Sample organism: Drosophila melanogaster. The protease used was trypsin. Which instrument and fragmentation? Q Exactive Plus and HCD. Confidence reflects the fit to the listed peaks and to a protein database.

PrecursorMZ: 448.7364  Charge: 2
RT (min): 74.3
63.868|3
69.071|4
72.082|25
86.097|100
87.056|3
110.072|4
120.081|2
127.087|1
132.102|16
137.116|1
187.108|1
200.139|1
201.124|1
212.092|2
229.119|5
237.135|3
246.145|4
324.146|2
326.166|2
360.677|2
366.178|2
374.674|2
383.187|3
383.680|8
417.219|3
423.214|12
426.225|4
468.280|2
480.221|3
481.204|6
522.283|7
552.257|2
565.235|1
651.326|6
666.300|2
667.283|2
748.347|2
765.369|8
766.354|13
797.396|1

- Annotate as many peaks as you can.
  y1 132.102, y2 246.145, y6 797.396, b3 423.214, b4 522.283, b5 651.326, b5++ 326.166, b6 765.369, b6++ 383.187, y2-NH3 229.119, b6-NH3 748.347, b6-NH3++ 374.674, HV internal 237.135, WH internal 324.146, HVE internal 366.178, HVEN internal 480.221, WHVE internal 552.257, imm(V) 72.082, imm(L/I) 86.097, imm(N) 87.056, imm(H) 110.072

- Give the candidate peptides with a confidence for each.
  VWHVENI
Confidence: 98%

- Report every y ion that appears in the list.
  y1, y2 and y6.

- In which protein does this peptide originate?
  Actin-interacting protein 1 (flr, Q9VU68), residues 602 to 608; it is shared, with other genes numbering 1.